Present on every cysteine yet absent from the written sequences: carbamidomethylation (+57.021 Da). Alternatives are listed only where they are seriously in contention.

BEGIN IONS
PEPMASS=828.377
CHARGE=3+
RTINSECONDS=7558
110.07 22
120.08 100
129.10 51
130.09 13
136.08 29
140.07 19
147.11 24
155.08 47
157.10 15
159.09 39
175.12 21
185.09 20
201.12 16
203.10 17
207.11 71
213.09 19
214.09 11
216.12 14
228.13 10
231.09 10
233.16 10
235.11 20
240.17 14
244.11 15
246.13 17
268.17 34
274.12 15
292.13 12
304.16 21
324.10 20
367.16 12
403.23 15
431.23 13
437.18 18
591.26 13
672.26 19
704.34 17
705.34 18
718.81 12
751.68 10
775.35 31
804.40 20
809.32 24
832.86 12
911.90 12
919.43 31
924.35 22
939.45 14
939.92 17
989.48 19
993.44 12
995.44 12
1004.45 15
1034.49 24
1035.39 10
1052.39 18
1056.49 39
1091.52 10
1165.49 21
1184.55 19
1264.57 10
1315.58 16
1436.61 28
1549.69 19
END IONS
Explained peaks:
  147.11 y1 +K
  672.26 y5
  809.32 y6 +H
  924.35 y7 +D
  1165.49 y9 +LQ
  1264.57 y10 +V
  1436.61 y12 +GD
  718.81 y12 2+
  1549.69 y13 +L
  775.35 y13 2+
  911.90 y15 2+ +CL
  993.44 y16 2+ +Y
  751.68 y19 3+ +PGL
  231.09 b2 +ET
  129.10 y1-H2O
  130.09 y1-NH3
  1035.39 y8-NH3
  213.09 b2-H2O
  367.16 b4-H2O
  203.10 a2
  268.17 internal PGL
  431.23 internal PGLY
  437.18 internal LYC
  591.26 internal PGLYC
  704.34 internal PGLYCL
  110.07 imm(H)
  136.08 imm(Y)
Possible peptides:
1) ETPGLYCLLGDVLQDHSCYDK, 0.99
Matched intensity: 39% | Bonds covered: 11 of 20 | Protein match: Tetratricopeptide repeat protein 27 (Ttc27, Q8CD92) | Taxon: Mus musculus
Another precursor seems to contribute: SFGWETLDSFMQHDVQELCR/3 at m/z 829.03, with y1 175.12, b2 235.11, b3 292.13, y5 705.34, y6 804.40, y7 919.43, y8 1056.49, y9 1184.55, y10 1315.58

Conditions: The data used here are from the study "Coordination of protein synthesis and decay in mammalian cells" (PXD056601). Sample from Mus musculus. Proteins were digested with trypsin. Note that the data were acquired on Orbitrap Exploris 480 with HCD fragmentation.